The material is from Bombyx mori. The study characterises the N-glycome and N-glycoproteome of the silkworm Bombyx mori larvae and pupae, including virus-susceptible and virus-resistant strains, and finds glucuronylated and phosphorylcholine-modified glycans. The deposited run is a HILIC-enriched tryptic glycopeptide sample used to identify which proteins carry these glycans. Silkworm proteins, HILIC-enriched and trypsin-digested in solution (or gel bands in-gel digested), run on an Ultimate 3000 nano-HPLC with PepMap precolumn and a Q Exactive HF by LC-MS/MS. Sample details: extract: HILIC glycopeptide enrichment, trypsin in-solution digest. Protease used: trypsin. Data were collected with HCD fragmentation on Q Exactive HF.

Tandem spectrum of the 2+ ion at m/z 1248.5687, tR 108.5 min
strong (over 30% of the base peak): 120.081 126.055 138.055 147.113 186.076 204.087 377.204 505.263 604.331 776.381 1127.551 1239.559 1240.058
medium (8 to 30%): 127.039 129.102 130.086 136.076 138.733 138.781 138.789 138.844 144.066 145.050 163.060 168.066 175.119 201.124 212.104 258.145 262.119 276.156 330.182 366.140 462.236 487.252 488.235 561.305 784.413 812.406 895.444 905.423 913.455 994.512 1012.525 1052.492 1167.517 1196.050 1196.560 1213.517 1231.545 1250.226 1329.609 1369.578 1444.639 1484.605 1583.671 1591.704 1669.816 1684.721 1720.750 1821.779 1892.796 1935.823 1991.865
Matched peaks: 120.081 F immonium; 129.102 y1-H2O; 130.086 y1-NH3; 147.113 y1; 201.124 b2; 258.145 y2-H2O; 262.119 internal-FN; 276.156 y2; 330.182 b3-H2O; 377.204 y3; 462.236 b4; 487.252 y4-H2O; 488.235 y4-NH3; 505.263 y4; 561.305 b5; 604.331 y5; 776.381 y7; 784.413 a7; 812.406 b7; 895.444 b8-H2O; 905.423 y8; 913.455 b8; 994.512 b9-H2O; 1012.525 b9; 1052.492 y9; 1127.551 b10; 1167.517 y10; 1239.559 precursor-H2O^2+; 1240.058 precursor-NH3^2+; 1329.609 b12; 1369.578 y12; 1444.639 b13; 1484.605 y13; 1583.671 y14; 1591.704 b14; 1684.721 y15; 1720.750 b15; 1821.779 y16; 1892.796 b17; 1935.823 y17; 1991.865 b18
Candidates, best first:
1) VTFNVNHTVDSDDFEGDVQTEK (0.99)
Theoretical neutral mass: 2495.1088 Da | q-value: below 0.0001 | From protein: Mitochondrial matrix protein p33 (692953, Q2F5P6) | Organism: Bombyx mori | Neutral mass: 2495.123 Da | Stretches of unproven order: V1-T2, F3-N4, S11-D12, G16-D17